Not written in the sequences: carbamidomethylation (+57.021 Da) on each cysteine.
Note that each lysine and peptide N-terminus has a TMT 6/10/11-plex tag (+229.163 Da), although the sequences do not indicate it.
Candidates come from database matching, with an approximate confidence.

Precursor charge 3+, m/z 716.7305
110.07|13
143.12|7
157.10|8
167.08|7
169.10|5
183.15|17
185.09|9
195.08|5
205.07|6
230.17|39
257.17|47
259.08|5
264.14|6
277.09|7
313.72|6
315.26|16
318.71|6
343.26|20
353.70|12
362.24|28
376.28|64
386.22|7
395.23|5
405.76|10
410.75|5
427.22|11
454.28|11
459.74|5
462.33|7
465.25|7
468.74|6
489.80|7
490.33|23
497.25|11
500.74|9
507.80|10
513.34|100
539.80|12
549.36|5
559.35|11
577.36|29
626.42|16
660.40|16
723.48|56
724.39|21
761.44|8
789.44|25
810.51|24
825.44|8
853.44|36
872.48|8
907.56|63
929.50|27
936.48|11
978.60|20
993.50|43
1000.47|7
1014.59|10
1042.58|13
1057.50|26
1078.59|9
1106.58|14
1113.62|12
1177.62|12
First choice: IFSM(+15.99)EM(+15.99)GIAPSPIHK
Conf.: 99%
PTMs: oxidation on M4 and oxidation on M6
Monoisotopic mass: 2147.1525 Da
Mass error: +8.0 ppm
Matched intensity: 80%
Backbone bonds with an ion: 14 of 14
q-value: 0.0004
Species: Desulfitobacterium hafniense
Neutral mass: 2147.170 Da
Stretches of unproven order: none
Explained peaks: 376.28 [y1], 513.34 [y2], 257.17 [y2²⁺], 626.42 [y3], 313.72 [y3²⁺], 723.48 [y4], 362.24 [y4²⁺], 810.51 [y5], 405.76 [y5²⁺], 907.56 [y6], 454.28 [y6²⁺], 978.60 [y7], 489.80 [y7²⁺], 343.26 [b1], 490.33 [b2], 577.36 [b3], 724.39 [b4], 853.44 [b5], 1000.47 [b6], 1057.50 [b7], 559.35 [b3-H2O], 660.40 [b4-CH4SO], 789.44 [b5-CH4SO], 936.48 [b6-CH4SO], 993.50 [b7-CH4SO], 1106.58 [b8-CH4SO], 1177.62 [b9-CH4SO], 315.26 [a1], 462.33 [a2], 549.36 [a3], 825.44 [a5], 157.10 [int. PS-CO], 167.08 [int. PS-H2O], 169.10 [int. AP], 185.09 [int. PS], 205.07 [int. M(+15.99)G], 259.08 [int. M(+15.99)E-H2O], 277.09 [int. M(+15.99)E], 110.07 [imm H], 230.17 [cleaved tag]

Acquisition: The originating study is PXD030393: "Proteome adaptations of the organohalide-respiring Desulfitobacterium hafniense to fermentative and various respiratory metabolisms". The sample was prepared from Desulfitobacterium hafniense DCB-2. Conditions of this sample: strain: DCB-2; material: cells; extract: OFF-Gel peptide fraction; fraction: 09. The peptides come from proteins digested with trypsin. The instrument in this experiment was Orbitrap Fusion Lumos; ions were fragmented by HCD.